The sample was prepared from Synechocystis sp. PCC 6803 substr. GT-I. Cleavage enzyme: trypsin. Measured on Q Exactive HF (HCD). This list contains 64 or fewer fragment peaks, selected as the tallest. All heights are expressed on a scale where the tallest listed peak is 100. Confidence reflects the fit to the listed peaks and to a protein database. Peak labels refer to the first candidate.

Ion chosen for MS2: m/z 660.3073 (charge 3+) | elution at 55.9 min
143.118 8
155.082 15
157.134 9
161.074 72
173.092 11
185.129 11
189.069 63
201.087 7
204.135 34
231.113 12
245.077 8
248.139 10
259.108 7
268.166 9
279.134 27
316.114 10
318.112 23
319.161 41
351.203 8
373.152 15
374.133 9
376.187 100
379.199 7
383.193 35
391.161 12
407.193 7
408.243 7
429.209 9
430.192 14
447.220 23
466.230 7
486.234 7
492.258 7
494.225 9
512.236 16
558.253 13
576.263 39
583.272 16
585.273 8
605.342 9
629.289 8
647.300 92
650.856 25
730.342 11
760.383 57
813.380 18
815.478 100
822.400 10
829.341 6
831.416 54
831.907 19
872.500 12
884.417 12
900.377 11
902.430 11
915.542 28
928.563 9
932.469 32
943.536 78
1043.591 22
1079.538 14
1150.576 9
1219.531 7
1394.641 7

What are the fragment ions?
204.135  y2 +GK
319.161  y3 +N(deam)
447.220  y4 +Q
576.263  y5 +E
647.300  y6 +A
760.383  y7 +L
831.416  y8 +A
932.469  y9 +T
1079.538  y10 +F
1150.576  y11 +A
1394.641  y13 +DE
189.069  b2 +GM
318.112  b3 +E
585.273  b6 +PGI
829.341  b8 +DE
900.377  b9 +A
1219.531  b12 +FTA
429.209  y4-H2O
430.192  y4-NH3
558.253  y5-H2O
629.289  y6-H2O
822.400  y16-H2O(2+)
161.074  a2
155.082  PG internal
157.134  AL-CO internal
173.092  TA internal
185.129  AL internal
201.087  EA internal
245.077  DE internal
268.166  PGI internal
316.114  DEA internal
383.193  PGID internal
512.236  PGIDE internal
583.272  PGIDEA internal

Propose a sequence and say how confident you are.
GMEPGIDEAFTALAEQN(deam)GK
Certainty: very strong, 99%
Not ruled out: n/a